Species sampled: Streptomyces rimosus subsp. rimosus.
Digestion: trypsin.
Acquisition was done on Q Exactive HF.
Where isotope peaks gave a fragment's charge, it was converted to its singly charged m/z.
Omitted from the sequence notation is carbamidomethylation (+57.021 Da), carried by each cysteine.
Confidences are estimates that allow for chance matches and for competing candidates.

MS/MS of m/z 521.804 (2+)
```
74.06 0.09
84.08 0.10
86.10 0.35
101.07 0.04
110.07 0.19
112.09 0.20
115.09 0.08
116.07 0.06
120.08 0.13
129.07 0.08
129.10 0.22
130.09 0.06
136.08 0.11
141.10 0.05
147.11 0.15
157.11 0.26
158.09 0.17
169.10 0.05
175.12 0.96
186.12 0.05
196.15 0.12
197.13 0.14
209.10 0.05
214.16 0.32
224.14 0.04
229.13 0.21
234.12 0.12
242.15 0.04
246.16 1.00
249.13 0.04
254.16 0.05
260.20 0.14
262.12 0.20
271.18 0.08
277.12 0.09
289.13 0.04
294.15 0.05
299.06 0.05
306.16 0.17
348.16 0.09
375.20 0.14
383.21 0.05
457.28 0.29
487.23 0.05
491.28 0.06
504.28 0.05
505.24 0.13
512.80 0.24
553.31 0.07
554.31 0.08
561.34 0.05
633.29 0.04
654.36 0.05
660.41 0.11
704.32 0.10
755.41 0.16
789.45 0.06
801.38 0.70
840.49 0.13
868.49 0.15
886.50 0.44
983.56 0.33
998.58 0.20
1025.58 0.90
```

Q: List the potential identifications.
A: RPEVATTLR
Match confidence: very strong
Other contenders: none found

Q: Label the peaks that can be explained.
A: 74.06 -> Imm-T, 86.10 -> Imm-L/I, 112.09 -> Imm-R-NH3, 157.11 -> y1-H2O, 158.09 -> y1-NH3, 175.12 -> y1, 254.16 -> b2, 271.18 -> y2-NH3, 383.21 -> b3, 512.80 -> prec-H2O²⁺, 553.31 -> b5, 561.34 -> y5, 654.36 -> b6, 660.41 -> y6, 755.41 -> b7, 789.45 -> y7, 840.49 -> a8, 868.49 -> b8, 886.50 -> y8